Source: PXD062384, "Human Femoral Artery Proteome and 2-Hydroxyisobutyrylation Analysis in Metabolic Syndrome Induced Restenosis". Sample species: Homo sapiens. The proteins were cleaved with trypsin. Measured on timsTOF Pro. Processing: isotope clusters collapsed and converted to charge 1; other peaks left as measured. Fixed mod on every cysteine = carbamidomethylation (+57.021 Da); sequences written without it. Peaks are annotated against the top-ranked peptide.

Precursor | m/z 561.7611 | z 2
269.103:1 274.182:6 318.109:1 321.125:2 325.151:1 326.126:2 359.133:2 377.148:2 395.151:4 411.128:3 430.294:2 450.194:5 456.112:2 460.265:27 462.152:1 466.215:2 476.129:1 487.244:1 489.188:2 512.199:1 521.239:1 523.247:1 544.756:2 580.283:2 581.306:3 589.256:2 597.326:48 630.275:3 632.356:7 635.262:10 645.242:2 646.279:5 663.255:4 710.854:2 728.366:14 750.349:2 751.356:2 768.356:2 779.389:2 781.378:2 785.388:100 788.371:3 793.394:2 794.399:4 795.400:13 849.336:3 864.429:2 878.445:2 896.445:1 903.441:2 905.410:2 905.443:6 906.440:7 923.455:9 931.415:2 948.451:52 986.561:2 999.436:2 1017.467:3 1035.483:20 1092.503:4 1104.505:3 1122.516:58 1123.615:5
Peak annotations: 460.265 [y3] | 597.326 [y4] | 728.366 [y5] | 785.388 [y6] | 948.451 [y7] | 1035.483 [y8] | 663.255 [b6] | 849.336 [b7] | 768.356 [y6-NH3] | 466.215 [y7-NH3^2] | 1017.467 [y8-H2O] | 377.148 [b4-H2O] | 645.242 [b6-H2O] | 635.262 [a6] | 1122.516 [p] | 326.126 [int(GMH)] | 489.188 [int(YGMH)]
Proposed peptides:
1. SSYGMHWVR - 99%
Modified residues: none
Mass error: -0.0 ppm
Explained intensity: 71%
Bond coverage: 7 of 8
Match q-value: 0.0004